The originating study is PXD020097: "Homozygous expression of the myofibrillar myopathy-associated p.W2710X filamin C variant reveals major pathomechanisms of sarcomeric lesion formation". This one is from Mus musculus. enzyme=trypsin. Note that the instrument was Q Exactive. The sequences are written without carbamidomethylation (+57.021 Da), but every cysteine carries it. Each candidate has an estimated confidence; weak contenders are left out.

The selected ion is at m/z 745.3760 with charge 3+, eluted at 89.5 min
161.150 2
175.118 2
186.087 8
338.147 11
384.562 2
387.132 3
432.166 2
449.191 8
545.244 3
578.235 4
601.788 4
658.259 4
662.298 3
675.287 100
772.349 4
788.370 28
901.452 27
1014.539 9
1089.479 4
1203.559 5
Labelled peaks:
  175.118 y1
  186.087 b2
  338.147 y5^2+
  387.132 int PEC
  432.166 y3-17
  449.191 y3
  578.235 y4
  658.259 y5-17
  675.287 y5
  772.349 b7
  788.370 y6
  901.452 y7
  1014.539 y8
  1089.479 b10-18
  1203.559 b11-17
Assignment: ANIENTESFTLLIIPECNR
Reliability: 0.99
Modifications: only the fixed ones
Mass error: +0.6 ppm
Share of listed intensity explained: 94%
Bonds covered: 9 of 18
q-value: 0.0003
From protein: Titin (Ttn, A2ASS6)
Order not fixed by the main ion series: A1-N2, I3-E7, S8-L11, C17-N18